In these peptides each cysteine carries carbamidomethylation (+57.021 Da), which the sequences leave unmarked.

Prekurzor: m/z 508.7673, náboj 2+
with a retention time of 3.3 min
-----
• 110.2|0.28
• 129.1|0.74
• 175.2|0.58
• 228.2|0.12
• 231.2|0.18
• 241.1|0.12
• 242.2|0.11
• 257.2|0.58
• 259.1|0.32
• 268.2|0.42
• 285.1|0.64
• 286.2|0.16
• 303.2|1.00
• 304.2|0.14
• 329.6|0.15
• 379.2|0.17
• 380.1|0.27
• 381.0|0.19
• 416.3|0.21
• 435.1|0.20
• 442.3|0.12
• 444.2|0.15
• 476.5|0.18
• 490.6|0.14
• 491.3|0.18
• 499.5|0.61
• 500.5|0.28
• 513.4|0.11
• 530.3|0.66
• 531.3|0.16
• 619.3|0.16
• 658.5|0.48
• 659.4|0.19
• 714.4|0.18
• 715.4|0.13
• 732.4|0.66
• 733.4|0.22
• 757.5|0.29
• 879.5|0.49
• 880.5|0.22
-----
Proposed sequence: HFINSDKR (confidence 0.99)
Molecular formula: C44H69N15O13 | Calculated monoisotopic mass: 1015.5199 Da | Cleavages seen: 5 of 7 | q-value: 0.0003 | Taxon: Escherichia coli | Order not shown by the fragments: N4-D6
Fragment ions:
175.2: y1
257.2: a2
285.1: b2
303.2: y2
499.5: p-H2O++
619.3: y5
714.4: b6
732.4: y6
733.4: y6 iso1
879.5: y7
880.5: y7 iso1

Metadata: Sample source (organism): Escherichia coli. Sample conditions: material: cell pellet; medium: Mueller-Hinton II broth; time: overnight culture. Proteins were digested with trypsin. The mass spectrometer used was Orbitrap Fusion Lumos, with HCD as the fragmentation method. Fragments were measured at unit resolution, so match them within 0.5 m/z.